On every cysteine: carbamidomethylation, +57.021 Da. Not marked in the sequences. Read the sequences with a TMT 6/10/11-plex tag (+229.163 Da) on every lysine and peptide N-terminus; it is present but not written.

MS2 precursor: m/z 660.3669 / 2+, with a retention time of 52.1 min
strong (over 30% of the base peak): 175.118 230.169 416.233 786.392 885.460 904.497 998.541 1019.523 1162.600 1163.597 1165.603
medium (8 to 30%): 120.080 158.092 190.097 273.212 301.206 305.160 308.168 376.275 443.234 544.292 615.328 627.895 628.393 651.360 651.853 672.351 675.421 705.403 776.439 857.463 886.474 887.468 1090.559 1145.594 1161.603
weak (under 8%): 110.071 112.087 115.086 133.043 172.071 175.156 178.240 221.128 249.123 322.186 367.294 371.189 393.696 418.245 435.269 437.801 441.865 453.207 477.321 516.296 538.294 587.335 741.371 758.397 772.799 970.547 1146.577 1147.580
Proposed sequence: ADQAGNVIFR
Confidence: near certain, 99%
Lower-ranked matches: none close
Calculated monoisotopic mass: 1318.7196 Da; Backbone bonds with an ion: 9 of 9; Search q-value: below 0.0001; Stretches of unproven order: none
Annotation: 175.118 -> y1+ | 322.186 -> y2+ | 435.269 -> y3+ | 705.403 -> y6+ | 776.439 -> y7+ | 904.497 -> y8+ | 1019.523 -> y9+ | 301.206 -> b1+ | 416.233 -> b2+ | 544.292 -> b3+ | 615.328 -> b4+ | 672.351 -> b5+ | 786.392 -> b6+ | 885.460 -> b7+ | 998.541 -> b8+ | 158.092 -> y1-NH3+ | 305.160 -> y2-NH3+ | 418.245 -> y3-NH3+ | 887.468 -> y8-NH3+ | 273.212 -> a1+ | 516.296 -> a3+ | 587.335 -> a4+ | 758.397 -> a6+ | 857.463 -> a7+ | 970.547 -> a8+ | 651.360 -> p-H2O++ | 651.853 -> p-NH3++ | 172.071 -> GN internal | 112.087 -> R-NH3 immonium | 120.080 -> F immonium | 230.169 -> cleaved tag

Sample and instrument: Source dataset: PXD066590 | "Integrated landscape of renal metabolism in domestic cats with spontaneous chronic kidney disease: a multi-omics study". The sample under study is from Felis catus. Conditions of this sample: material: kidney medulla. Proteins were digested with trypsin. Instrument for these spectra: Orbitrap Fusion Lumos.